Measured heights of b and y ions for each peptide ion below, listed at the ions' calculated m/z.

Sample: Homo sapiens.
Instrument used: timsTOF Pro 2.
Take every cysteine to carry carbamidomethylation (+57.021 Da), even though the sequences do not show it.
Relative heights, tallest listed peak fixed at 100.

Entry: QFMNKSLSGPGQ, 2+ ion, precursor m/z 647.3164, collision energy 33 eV
301.151	100	y3
358.172	46	y4
445.204	77	y5
521.218	42	b4
558.288	43	y6
645.320	42	y7
649.313	78	b5
887.458	18	y9
1018.499	51	y10
1165.567	77	y11

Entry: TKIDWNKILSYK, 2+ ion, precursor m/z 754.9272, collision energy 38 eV
230.150	11	b2
310.176	100	y2
343.234	73	b3
397.208	86	y3
458.261	72	b4
510.292	11	y4
623.376	34	y5
644.340	10	b5
751.471	11	y6
758.383	10	b6
865.514	34	y7
886.478	27	b7
999.562	22	b8
1051.594	54	y8
1112.646	73	b9
1166.620	12	y9
1199.678	31	b10
1279.704	14	y10
1362.742	47	b11

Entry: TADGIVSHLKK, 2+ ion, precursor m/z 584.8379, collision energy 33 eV
275.208	44	y2
345.140	27	b4
388.292	100	y3
458.225	30	b5
525.351	69	y4
612.383	45	y5
711.451	54	y6
781.384	25	b8
824.535	24	y7
881.557	60	y8
996.584	82	y9

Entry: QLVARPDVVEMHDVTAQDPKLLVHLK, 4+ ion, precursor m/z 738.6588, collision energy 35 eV
242.150	8	b2
260.197	12	y2
341.218	12	b3
397.256	16	y3
425.797	22	y7(2+)
474.324	100	y8(2+)
496.324	4	y4
531.837	20	y9(2+)
554.311	24	b10(2+)
568.357	14	b5
595.866	8	y10(2+)
609.408	18	y5
681.909	30	y12(2+)
688.361	18	b12(2+)
722.492	13	y6
731.443	15	y13(2+)
745.875	15	b13(2+)
780.436	4	b7
788.956	4	y14(2+)
795.409	5	b14(2+)
845.933	5	b15(2+)
850.587	10	y7
857.486	20	y15(2+)
879.505	10	b8
881.451	27	b16(2+)
947.640	27	y8
978.573	15	b9
1002.994	32	b18(2+)
1051.520	5	b19(2+)
1062.667	9	y9
1086.596	10	y19(2+)
1107.616	11	b10
1238.656	15	b11
1461.879	15	y13

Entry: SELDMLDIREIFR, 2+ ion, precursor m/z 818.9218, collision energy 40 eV
322.187	42	y2
435.271	91	y3
445.193	100	b4
564.314	21	y4
576.233	75	b5
833.499	94	y6
948.526	55	y7
1061.610	89	y8
1073.530	23	b9
1462.725	51	b12

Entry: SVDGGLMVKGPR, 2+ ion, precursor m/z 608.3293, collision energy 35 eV
329.193	31	y3
416.178	46	b5
457.288	54	y4
556.357	64	y5
687.397	71	y6
800.481	12	y7
857.503	33	y8
914.524	100	y9
1029.551	69	y10

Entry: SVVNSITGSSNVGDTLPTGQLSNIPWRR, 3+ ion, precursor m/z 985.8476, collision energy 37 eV
286.176	50	b3
400.219	24	b4
487.251	23	b5
521.301	26	y8(2+)
600.335	29	b6
613.841	7	y10(2+)
701.383	8	b7
712.891	100	y12(2+)
819.957	28	y14(2+)
905.982	47	y16(2+)
1012.537	7	y18(2+)
1056.053	13	y19(2+)
1099.569	34	y20(2+)
1128.080	47	y21(2+)
1145.580	6	b12
1178.604	48	y22(2+)
1235.146	40	y23(2+)
1278.662	15	y24(2+)
1335.683	13	y25(2+)
1385.218	22	y26(2+)

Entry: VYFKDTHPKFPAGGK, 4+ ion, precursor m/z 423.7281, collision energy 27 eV
204.134	100	y2
261.156	49	y3
327.168	24	b5(2+)
332.193	98	y4
429.246	48	y5
520.288	58	y10(2+)
576.314	12	y6
577.801	27	y11(2+)
704.409	44	y7
801.462	13	y8

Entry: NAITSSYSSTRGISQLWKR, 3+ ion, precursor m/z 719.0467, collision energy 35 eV
299.171	17	b3
400.219	4	b4
489.293	11	y3
572.341	16	y9(2+)
622.865	14	y10(2+)
666.381	10	y11(2+)
709.897	4	y12(2+)
817.468	4	y6
834.944	11	y14(2+)
878.460	16	y15(2+)
926.963	10	b17(2+)
928.984	100	y16(2+)
985.526	21	y17(2+)
1021.045	15	y18(2+)

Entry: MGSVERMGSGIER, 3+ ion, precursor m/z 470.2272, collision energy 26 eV
276.101	15	b3
304.162	17	y2
417.246	8	y3
453.235	19	y8(2+)
474.267	11	y4
517.756	27	y9(2+)
561.299	2	y5
567.290	20	y10(2+)
610.806	34	y11(2+)
618.321	14	y6
639.317	100	y12(2+)
660.313	11	b6
749.361	9	y7
992.429	10	b10